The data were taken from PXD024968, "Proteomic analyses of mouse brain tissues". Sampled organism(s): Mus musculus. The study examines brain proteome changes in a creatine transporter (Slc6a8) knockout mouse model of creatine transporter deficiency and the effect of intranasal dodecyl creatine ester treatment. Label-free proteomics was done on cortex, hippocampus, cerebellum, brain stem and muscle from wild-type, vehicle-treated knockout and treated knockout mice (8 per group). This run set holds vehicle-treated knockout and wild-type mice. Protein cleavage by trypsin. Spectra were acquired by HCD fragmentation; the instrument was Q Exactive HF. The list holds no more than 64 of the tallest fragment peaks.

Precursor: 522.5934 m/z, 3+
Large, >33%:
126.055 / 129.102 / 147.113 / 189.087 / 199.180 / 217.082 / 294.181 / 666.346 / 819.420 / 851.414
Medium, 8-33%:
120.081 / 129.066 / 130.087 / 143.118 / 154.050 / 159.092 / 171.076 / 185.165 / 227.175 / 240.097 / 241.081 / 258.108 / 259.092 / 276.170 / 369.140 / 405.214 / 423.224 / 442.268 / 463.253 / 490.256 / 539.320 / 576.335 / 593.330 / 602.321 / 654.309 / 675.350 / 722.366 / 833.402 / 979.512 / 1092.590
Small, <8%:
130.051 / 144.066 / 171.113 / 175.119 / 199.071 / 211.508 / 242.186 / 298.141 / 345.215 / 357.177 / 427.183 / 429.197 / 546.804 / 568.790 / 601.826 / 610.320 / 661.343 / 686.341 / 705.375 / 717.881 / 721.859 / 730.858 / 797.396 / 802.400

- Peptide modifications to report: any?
  No, none to report.

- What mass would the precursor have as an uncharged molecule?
  Evaluating 3 × (m/z − 1.00728) gives 1564.758 Da.

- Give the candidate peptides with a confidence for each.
  SEEQLKEEGIEFK
Estimated confidence: firm, 99%
Close rivals: none close

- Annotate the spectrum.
  y1 +K 147.113; y2 +F 294.181; y3 +E 423.224; y5 +GI 593.330; y6 +E 722.366; y7 +E 851.414; y8 +K 979.512; y8 2+ 490.256; y9 +L 1092.590; y9 2+ 546.804; y11 2+ +EQ 675.350; b2 +SE 217.082; y1-H2O 129.102; y1-NH3 130.087; y2-H2O 276.170; y3-H2O 405.214; y7-H2O 833.402; y10-H2O 2+ 601.826; y10-NH3 2+ 602.321; y11-H2O 2+ 666.346; b2-H2O 199.071; a2 189.087; internal GI-CO 143.118; internal GI 171.113; internal EQ-H2O 240.097; internal EE-H2O 241.081; internal LK 242.186; internal EQ 258.108; internal EE 259.092; internal EEGI 429.197; Imm-F 120.081

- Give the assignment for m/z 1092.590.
  m/z 1092.590: y9, the last 9 residues (LKEEGIEFK), charge 1+.

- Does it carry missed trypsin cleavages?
  The missed-cleavage count is 1, with no cut after K6.

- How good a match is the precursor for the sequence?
  That is an error of -2.4 ppm, since the calculated m/z is 522.5946.